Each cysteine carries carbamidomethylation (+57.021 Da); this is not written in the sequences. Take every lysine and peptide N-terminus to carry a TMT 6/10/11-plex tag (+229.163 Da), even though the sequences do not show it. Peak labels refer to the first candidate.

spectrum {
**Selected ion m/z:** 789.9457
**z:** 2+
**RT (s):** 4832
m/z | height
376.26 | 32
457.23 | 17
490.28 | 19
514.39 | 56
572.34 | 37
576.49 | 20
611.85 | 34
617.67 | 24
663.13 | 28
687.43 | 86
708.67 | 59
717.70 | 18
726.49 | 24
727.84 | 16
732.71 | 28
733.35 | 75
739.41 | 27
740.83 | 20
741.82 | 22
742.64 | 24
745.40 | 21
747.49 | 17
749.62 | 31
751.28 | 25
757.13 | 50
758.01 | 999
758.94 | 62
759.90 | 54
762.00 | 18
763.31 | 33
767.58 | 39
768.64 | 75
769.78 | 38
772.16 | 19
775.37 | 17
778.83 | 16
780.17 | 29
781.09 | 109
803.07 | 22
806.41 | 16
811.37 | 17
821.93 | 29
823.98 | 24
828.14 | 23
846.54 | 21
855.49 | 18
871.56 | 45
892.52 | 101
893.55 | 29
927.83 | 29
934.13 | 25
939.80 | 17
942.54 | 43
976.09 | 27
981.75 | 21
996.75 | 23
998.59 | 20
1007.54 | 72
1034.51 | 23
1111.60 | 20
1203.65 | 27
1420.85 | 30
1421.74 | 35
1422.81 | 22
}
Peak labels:
y1 376.26
b4 572.34
b5 687.43
b6 758.01
b6 isotope 758.94
p-H2O^2+ 781.09
b7 871.56
y7 892.52
y7 isotope 893.55
b8 942.54
y8 1007.54
Match: GAVDDAIAFGGK 99%
PTMs: only the fixed ones | Molecular formula: C65[13C]8H117N15[15N]2O21 | Theoretical neutral mass: 1577.8819 Da | Mass error: -3.2 ppm | Neutral mass: 1577.877 Da | Stretches of unproven order: G1-D4, F9-G11

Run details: Taxon: Homo sapiens. Conditions of this sample: fraction: 2. The digestion used trypsin. Instrument and fragmentation method: Orbitrap Fusion Lumos, CID. Expect fragment mass errors of up to 0.5 m/z.